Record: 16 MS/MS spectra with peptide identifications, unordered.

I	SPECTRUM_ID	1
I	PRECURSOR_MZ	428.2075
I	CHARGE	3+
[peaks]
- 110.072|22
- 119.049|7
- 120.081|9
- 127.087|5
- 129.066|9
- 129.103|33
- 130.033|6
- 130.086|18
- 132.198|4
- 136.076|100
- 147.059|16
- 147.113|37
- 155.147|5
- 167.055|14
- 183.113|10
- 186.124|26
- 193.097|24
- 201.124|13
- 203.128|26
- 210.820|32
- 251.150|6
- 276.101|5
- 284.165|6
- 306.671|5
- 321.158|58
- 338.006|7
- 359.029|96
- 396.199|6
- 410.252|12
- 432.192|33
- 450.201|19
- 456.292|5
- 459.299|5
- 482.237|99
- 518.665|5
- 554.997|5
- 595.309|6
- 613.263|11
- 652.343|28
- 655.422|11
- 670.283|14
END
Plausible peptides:
  EVRDLGYEC[+71.0371]K (good)
From protein: Putative RNA methyltransferase YpsC (ypsC, P50840); Protein positions: 21-30
Matched peaks:
y1-H2O 129.103
y1-NH3 130.086
Imm-Y 136.076
y1 147.113
a2 201.124
y2 321.158
y3-H2O 432.192
y3 450.201
b4-H2O 482.237
y4 613.263
b6-H2O 652.343
y5 670.283

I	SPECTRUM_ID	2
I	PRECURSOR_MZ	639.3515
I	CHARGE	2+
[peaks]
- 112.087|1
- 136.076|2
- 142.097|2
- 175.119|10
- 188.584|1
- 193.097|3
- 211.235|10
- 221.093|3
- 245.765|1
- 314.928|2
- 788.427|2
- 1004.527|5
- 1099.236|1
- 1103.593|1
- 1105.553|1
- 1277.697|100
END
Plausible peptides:
  GYLRSEQAVVR (good)
Molecular formula: C55H92N18O17; Monoisotopic mass: 1276.6888 Da; From protein: Alanine--tRNA ligase (alaS, O34526); Protein positions: 511-521; Order not shown by the fragments: G1-Y2, L3-R4, S5-V9
Matched peaks:
Imm-R-NH3 112.087
Imm-Y 136.076
y1 175.119
a2 193.097
b2 221.093
y7 788.427
b9 1004.527
b10 1103.593
p 1277.697

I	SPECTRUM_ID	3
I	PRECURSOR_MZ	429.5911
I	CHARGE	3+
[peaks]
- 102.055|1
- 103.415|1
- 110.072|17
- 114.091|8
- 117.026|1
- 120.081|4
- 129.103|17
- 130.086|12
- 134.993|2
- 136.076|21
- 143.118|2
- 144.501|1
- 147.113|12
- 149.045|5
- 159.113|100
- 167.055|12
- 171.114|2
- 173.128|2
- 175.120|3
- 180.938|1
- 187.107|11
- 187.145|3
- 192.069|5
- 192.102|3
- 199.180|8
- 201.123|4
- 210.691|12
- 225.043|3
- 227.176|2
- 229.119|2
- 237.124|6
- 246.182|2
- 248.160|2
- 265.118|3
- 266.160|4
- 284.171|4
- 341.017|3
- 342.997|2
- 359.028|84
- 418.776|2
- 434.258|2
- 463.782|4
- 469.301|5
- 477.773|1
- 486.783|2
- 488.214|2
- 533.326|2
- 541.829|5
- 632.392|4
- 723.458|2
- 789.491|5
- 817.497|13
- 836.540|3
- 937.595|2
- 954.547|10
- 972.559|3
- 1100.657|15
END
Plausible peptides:
  SVYTILRAVHK (firm)
Molecular formula: C59H99N17O15; Monoisotopic mass: 1285.7507 Da; From protein: Small ribosomal subunit protein uS10 (rpsJ, P21471); Protein positions: 47-57; Order not shown by the fragments: S1-V2, L6-V9
Matched peaks:
Imm-H 110.072
y1-H2O 129.103
y1-NH3 130.086
Imm-Y 136.076
internal AV-CO 143.118
y1 147.113
a2 159.113
internal AV 171.114
b2 187.107
internal IL-CO 199.180
internal IL 227.176
internal YT-CO 237.124
internal YT 265.118
y2-H2O 266.160
y2 284.171
y7++ 418.776
y8++ 469.301
y9-H2O++ 541.829
y6 723.458
y7 836.540
y8 937.595
y9 1100.657

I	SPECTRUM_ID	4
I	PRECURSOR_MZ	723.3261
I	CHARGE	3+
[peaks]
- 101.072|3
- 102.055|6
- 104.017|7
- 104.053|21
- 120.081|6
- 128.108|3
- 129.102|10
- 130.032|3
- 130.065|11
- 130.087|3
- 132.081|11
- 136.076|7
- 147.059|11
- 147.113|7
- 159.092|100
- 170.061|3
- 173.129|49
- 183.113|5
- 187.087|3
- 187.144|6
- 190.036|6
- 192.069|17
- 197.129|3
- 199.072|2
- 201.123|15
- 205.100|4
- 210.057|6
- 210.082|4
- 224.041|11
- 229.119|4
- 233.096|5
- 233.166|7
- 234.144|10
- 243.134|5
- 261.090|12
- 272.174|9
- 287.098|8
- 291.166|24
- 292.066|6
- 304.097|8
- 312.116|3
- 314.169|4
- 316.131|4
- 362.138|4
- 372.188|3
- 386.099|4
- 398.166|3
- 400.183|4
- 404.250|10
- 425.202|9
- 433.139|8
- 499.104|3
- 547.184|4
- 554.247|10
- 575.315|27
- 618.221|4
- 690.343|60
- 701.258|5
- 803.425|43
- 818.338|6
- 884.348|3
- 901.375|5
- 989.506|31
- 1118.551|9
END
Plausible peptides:
  TVC[+71.0371]EENATMEWIDGNIGSK (good)
From protein: Iron-sulfur cluster assembly protein SufB (sufB, O32162); Protein positions: 276-294
Matched peaks:
Imm-E 102.055
Imm-M 104.053
y1-H2O 129.102
y1-NH3 130.087
y1 147.113
Imm-W 159.092
a2 173.129
b2-H2O 183.113
b2 201.123
internal TM-CO 205.100
internal ID 229.119
internal TM 233.096
y2 234.144
internal ME 261.090
internal DGN 287.098
y3 291.166
internal C[+71.0371]E 304.097
internal EW 316.131
internal TME 362.138
internal NIGS 372.188
internal IDGN 400.183
y4 404.250
internal C[+71.0371]EE 433.139
internal C[+71.0371]EEN 547.184
y6 575.315
y7 690.343
y8 803.425
b7 818.338
b8-H2O 901.375
y9 989.506
y10 1118.551

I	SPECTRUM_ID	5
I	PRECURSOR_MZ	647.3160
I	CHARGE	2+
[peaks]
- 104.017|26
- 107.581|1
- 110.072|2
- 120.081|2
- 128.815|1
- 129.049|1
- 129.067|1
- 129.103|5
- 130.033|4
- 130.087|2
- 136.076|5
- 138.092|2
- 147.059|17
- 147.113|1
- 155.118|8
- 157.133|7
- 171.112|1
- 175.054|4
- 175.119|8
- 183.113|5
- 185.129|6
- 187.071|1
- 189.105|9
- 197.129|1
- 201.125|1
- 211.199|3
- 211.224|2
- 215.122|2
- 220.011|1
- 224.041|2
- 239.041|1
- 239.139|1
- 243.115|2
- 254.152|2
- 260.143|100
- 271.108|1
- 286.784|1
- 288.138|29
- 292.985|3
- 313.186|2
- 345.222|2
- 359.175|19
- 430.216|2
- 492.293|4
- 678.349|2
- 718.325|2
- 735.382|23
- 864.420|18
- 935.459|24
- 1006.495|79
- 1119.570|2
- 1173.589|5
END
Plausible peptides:
  C[+71.0371]IAAEGGEFGIR (good)
From protein: Uncharacterized oxidoreductase YuxG (yuxG, P40747); Protein positions: 592-603
Matched peaks:
Imm-F 120.081
a1 147.059
internal IA-CO 157.133
internal GI 171.112
y1 175.119
internal IA 185.129
internal EG 187.071
a2 260.143
b2 288.138
y3 345.222
b3 359.175
b4 430.216
y4 492.293
y6 678.349
y7 735.382
y8 864.420
y9 935.459
y10 1006.495
y11 1119.570

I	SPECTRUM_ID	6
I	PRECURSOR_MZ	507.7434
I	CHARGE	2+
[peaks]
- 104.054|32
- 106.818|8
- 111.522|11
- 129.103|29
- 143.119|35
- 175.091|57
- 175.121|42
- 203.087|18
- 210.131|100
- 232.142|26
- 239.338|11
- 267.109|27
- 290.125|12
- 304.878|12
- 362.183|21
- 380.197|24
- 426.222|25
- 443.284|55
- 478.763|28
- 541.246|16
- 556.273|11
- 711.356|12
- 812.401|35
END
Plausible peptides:
  MATGIDHNR (firm)
Molecular formula: C40H67N15O14S; Monoisotopic mass: 1013.4713 Da; From protein: DNA repair protein RadA (radA, P37572); Protein positions: 326-334; Order not shown by the fragments: M1-A2, G4-I5, H7-N8
Matched peaks:
Imm-M 104.054
a2 175.091
y1 175.121
b2 203.087
y3 426.222
y4 541.246
y6 711.356
y7 812.401

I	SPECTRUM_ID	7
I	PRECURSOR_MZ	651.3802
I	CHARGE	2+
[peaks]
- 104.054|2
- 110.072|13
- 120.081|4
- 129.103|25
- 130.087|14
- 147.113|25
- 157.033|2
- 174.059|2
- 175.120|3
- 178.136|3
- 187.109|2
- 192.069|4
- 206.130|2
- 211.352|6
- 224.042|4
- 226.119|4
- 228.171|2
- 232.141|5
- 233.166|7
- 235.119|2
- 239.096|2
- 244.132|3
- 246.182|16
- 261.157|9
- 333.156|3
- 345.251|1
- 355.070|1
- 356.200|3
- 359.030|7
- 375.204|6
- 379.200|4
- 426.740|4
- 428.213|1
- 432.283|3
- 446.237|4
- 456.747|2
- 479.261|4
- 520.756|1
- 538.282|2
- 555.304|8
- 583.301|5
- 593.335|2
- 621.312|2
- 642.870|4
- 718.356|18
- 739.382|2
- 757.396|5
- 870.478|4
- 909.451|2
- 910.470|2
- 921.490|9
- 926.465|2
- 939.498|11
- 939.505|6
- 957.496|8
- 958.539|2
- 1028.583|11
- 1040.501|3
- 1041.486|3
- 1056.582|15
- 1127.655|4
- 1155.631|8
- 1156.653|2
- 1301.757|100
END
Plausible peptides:
  RAVGTNGTLSVVK (good)
Molecular formula: C55H100N18O18; Monoisotopic mass: 1300.7463 Da; From protein: 33 kDa chaperonin (hslO, P37565); Protein positions: 108-120; Order not shown by the fragments: R1-T8
Matched peaks:
y1-H2O 129.103
y1-NH3 130.087
y1 147.113
y2-H2O 228.171
y2 246.182
y3 345.251
b8++ 379.200
b9-H2O++ 426.740
y4 432.283
b10++ 479.261
p-NH3++ 642.870
b8-H2O 739.382
b8 757.396
b9 870.478
b10-H2O 939.498
b10 957.496
y10-NH3 958.539
a11 1028.583
b11 1056.582
y12-H2O 1127.655
b12 1155.631
p 1301.757

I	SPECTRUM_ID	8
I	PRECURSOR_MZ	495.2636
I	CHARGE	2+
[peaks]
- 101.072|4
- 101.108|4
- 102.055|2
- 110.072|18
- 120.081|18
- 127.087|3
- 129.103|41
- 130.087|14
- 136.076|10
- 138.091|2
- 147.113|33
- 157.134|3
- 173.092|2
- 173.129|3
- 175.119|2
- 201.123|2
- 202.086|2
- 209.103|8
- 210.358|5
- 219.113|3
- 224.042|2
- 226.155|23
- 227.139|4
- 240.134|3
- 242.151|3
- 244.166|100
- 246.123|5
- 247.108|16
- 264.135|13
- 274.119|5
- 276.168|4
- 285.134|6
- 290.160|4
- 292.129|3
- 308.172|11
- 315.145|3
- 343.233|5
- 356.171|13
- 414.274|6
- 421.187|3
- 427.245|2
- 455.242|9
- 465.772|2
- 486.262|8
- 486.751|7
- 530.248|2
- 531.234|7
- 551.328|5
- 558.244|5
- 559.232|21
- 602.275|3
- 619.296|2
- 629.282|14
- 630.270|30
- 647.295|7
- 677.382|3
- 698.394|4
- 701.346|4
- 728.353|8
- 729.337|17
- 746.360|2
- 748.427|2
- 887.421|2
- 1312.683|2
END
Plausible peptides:
  QYFHAVPK (firm)
Molecular formula: C48H68N12O11; Monoisotopic mass: 988.5131 Da; From protein: Protein hit (hit, O07513); Protein positions: 63-70; Order not shown by the fragments: Q1-Y2
Matched peaks:
a1 101.072
Imm-K 101.108
Imm-H 110.072
Imm-F 120.081
y1-H2O 129.103
y1-NH3 130.087
Imm-Y 136.076
y1 147.113
internal HA 209.103
y2-H2O 226.155
y2-NH3 227.139
y2 244.166
a2 264.135
b2-H2O 274.119
y5++ 276.168
internal FH 285.134
b2 292.129
internal HAV 308.172
b5-H2O++ 315.145
y3 343.233
internal FHA 356.171
y4 414.274
b3-H2O 421.187
internal FHAV 455.242
p-H2O++ 486.262
p-NH3++ 486.751
y5 551.328
b4-H2O 558.244
b4-NH3 559.232
a5 619.296
b5-H2O 629.282
b5-NH3 630.270
b5 647.295
y6 698.394
b6-H2O 728.353
b6-NH3 729.337
b6 746.360

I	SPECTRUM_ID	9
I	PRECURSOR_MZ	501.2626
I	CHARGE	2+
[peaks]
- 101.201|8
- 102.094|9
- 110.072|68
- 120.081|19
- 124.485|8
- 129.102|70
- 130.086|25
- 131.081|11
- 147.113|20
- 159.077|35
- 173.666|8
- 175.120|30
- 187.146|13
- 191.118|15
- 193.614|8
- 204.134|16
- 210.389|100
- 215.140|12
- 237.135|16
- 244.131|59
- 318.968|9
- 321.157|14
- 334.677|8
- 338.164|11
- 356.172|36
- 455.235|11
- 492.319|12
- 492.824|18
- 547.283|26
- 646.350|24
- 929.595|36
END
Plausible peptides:
  AFHVAGTNGK (good)
Molecular formula: C44H68N14O13; Monoisotopic mass: 1000.5090 Da; From protein: Dihydrofolate synthase/folylpolyglutamate synthase (folC, Q05865); Protein positions: 43-52; Order not shown by the fragments: A1-H3, A5-N8
Matched peaks:
Imm-H 110.072
Imm-F 120.081
y1-H2O 129.102
y1-NH3 130.086
y1 147.113
a2 191.118
y2 204.134
b3-H2O 338.164
b3 356.172
b4 455.235
y6 547.283
y7 646.350

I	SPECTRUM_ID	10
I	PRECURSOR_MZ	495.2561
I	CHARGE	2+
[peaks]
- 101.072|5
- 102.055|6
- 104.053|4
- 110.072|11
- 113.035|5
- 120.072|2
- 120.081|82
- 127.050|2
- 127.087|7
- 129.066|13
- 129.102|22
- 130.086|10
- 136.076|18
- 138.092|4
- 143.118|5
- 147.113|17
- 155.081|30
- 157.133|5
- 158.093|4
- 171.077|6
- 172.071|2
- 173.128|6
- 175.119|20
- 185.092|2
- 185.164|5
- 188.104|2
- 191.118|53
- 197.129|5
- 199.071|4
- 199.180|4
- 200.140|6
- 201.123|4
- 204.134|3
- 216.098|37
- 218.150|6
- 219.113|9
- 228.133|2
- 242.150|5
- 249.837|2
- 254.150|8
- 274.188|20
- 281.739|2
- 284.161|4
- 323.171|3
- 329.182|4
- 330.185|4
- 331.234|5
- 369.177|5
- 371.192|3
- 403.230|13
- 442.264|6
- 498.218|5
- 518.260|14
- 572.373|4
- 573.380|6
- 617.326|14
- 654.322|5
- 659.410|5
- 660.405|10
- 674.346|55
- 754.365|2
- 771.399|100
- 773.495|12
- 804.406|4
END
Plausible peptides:
  AFPGVDEVR (firm)
Molecular formula: C44H68N12O14; Monoisotopic mass: 988.4978 Da; From protein: Bis(5'-nucleosyl)-tetraphosphatase, symmetrical (yqeK, P54456); Protein positions: 134-142; Order not shown by the fragments: A1-F2
Matched peaks:
Imm-E 102.055
Imm-F 120.081
internal PG-CO 127.087
internal PG 155.081
y1-NH3 158.093
y1 175.119
a2 191.118
b2 219.113
internal PGV 254.150
y2 274.188
internal PGVD 369.177
y3 403.230
internal PGVDE 498.218
y4 518.260
y5 617.326
y6 674.346
y7 771.399

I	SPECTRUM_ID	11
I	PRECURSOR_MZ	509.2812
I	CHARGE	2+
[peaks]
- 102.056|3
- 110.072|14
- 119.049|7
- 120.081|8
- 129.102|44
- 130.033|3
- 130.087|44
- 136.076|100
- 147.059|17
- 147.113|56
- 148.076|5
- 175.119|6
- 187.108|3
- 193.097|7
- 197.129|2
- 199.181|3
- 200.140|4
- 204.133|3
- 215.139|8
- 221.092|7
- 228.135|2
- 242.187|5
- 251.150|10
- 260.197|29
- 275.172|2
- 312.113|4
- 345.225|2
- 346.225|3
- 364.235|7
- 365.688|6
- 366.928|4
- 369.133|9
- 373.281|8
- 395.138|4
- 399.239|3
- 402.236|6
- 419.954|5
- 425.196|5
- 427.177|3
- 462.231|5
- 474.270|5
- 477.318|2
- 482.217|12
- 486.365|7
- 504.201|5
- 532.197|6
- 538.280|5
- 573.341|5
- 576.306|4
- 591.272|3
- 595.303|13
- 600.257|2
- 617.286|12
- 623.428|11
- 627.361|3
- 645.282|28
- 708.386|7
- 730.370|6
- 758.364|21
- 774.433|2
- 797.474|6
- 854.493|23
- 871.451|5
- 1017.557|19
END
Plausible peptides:
  YGC[+71.0371]HLILK (good)
From protein: Putative competence-damage inducible protein (cinA, P46323); Protein positions: 404-411
Matched peaks:
Imm-H 110.072
y1-H2O 129.102
y1-NH3 130.087
Imm-Y 136.076
y1 147.113
a2 193.097
b2 221.092
y2-H2O 242.187
internal HL 251.150
y2 260.197
internal C[+71.0371]H 312.113
internal HLI 364.235
internal GC[+71.0371]H 369.133
y3 373.281
b3 395.138
y6++ 399.239
internal C[+71.0371]HL 425.196
internal HLIL 477.318
internal GC[+71.0371]HL 482.217
y4 486.365
a4 504.201
b4 532.197
internal C[+71.0371]HLI 538.280
a5 617.286
y5 623.428
b5 645.282
a6 730.370
b6 758.364
y6 797.474
y7 854.493
b7 871.451
p 1017.557

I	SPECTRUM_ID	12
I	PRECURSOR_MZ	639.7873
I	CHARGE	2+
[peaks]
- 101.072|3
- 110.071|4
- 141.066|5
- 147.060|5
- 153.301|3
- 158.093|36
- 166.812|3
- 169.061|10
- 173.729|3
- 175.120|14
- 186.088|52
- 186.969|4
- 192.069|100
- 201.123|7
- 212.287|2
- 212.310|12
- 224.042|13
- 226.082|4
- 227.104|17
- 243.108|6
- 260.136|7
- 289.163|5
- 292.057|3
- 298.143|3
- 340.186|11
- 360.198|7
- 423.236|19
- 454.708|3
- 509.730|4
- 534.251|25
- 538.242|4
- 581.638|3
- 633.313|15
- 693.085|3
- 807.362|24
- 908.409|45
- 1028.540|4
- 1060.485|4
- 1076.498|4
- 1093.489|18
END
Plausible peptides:
  NAGQTC[+71.0371]VC[+71.0371]ANR (good)
From protein: Succinate-semialdehyde dehydrogenase [NADP(+)] (gabD, P94428); Protein positions: 261-271
Matched peaks:
Imm-Q 101.072
a2 158.093
b2-NH3 169.061
y1 175.120
b2 186.088
b3-NH3 226.082
b3 243.108
y2 289.163
y3 360.198
y7++ 454.708
y8-H2O++ 509.730
y4 534.251
y9-H2O++ 538.242
y5 633.313
y6 807.362
y7 908.409
y9 1093.489

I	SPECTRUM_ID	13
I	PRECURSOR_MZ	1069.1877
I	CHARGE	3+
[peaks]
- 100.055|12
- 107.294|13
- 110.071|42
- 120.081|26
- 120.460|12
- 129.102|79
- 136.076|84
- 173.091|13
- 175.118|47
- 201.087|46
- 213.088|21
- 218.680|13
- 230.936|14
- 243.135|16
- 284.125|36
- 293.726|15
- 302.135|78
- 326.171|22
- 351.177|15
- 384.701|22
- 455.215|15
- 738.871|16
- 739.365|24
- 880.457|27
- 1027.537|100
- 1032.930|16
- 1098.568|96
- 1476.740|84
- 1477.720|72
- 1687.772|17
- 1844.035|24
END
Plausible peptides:
  AETMFSVFKPDIEAYPSGHAFFMQSVLR (good)
Molecular formula: C148H217N35O41S2; Monoisotopic mass: 3204.5413 Da; From protein: Uncharacterized protein YyaL (yyaL, P37512); Protein positions: 571-598; Order not shown by the fragments: A1-E2, M4-Y15, P16-H19, F22-L27
Matched peaks:
Imm-H 110.071
Imm-F 120.081
Imm-Y 136.076
a2 173.091
y1 175.118
b2 201.087
internal PD 213.088
internal IE 243.135
b3-H2O 284.125
b3 302.135
internal PDI 326.171
internal PDIE 455.215
y13++ 738.871
b13-H2O++ 739.365
y7 880.457
y8 1027.537
y9 1098.568
y13 1476.740
b13-H2O 1477.720

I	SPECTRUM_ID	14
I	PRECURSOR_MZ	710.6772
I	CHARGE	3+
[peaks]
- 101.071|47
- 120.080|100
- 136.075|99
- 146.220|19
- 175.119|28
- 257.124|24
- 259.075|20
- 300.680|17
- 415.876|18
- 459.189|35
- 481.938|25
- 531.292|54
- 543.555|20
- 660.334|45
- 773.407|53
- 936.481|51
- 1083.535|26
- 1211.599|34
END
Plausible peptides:
  EM(+15.99)TVSNIQQFYLEVQER (good)
Molecular formula: C92H144N24O32S; Monoisotopic mass: 2129.0099 Da; From protein: DEAD-box ATP-dependent RNA helicase CshA (cshA, P96614); Protein positions: 210-226; Order not shown by the fragments: E1-Q8, V14-E16
Matched peaks:
Imm-Q 101.071
Imm-F 120.080
Imm-Y 136.075
y1 175.119
internal QQ 257.124
b2-H2O 259.075
b4-H2O 459.189
y4 531.292
y5 660.334
y6 773.407
y7 936.481
y8 1083.535
y9 1211.599

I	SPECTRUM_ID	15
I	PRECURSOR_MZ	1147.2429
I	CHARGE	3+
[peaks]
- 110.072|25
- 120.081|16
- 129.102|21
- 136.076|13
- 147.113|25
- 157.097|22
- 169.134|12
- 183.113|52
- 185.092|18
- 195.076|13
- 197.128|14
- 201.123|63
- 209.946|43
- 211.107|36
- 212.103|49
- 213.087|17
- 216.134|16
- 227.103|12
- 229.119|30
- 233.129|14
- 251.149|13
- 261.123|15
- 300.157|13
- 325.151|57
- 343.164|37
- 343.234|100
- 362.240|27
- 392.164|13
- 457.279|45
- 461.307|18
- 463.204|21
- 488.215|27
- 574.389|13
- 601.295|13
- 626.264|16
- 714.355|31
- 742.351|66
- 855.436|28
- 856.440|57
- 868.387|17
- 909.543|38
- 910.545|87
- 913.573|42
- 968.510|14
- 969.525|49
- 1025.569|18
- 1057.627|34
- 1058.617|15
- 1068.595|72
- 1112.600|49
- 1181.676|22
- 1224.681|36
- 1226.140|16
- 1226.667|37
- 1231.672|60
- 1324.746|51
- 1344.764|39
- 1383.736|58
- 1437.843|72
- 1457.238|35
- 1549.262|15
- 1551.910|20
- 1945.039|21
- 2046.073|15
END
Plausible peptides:
  EVNPSPYMAYLETPDFQIIC[+71.0371]GSPELLVSKK (good)
From protein: Aminodeoxychorismate synthase component 1 (pabB, P28820); Protein positions: 244-273
Matched peaks:
Imm-F 120.081
y1-H2O 129.102
Imm-Y 136.076
y1 147.113
a2 201.123
b2-H2O 211.107
b2 229.119
b3-H2O 325.151
b3 343.164
y3 362.240
internal PYM 392.164
y4 461.307
internal PYMA 463.204
internal PDFQ 488.215
y5 574.389
internal PDFQI 601.295
internal PYMAY 626.264
y8 913.573
y10 1057.627
y21++ 1226.140
y11 1231.672
y12 1344.764
y25++ 1457.238
y27++ 1549.262
y17 1945.039
y18 2046.073

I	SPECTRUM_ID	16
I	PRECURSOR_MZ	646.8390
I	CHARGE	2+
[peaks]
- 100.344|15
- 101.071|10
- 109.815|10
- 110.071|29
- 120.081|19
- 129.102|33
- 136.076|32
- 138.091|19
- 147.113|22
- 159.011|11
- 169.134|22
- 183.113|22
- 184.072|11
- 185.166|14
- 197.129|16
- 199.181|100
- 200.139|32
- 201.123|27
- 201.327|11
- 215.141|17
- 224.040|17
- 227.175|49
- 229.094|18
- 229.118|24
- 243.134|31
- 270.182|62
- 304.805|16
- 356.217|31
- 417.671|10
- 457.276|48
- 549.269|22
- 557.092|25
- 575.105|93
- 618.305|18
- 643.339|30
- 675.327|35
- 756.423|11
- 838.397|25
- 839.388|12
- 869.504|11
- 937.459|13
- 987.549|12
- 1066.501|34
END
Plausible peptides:
  LIEDGFDDKLK (good)
Molecular formula: C58H93N13O20; Monoisotopic mass: 1291.6660 Da; From protein: DNA polymerase III subunit alpha (dnaE, A0AC62A2E9); Protein positions: 356-366; Order not shown by the fragments: D4-F6, D7-L10
Matched peaks:
Imm-F 120.081
y1-H2O 129.102
y1 147.113
a2 199.181
b2 227.175
b3 356.217
b6 675.327
y8 937.459
y9 1066.501

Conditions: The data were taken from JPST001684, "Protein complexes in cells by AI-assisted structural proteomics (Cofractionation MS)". The specimen is from Bacillus subtilis subsp. subtilis str. 168. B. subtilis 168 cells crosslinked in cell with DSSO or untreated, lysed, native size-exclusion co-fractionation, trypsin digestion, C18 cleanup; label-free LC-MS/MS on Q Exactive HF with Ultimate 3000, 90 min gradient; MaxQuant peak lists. Proteolytic enzyme: trypsin.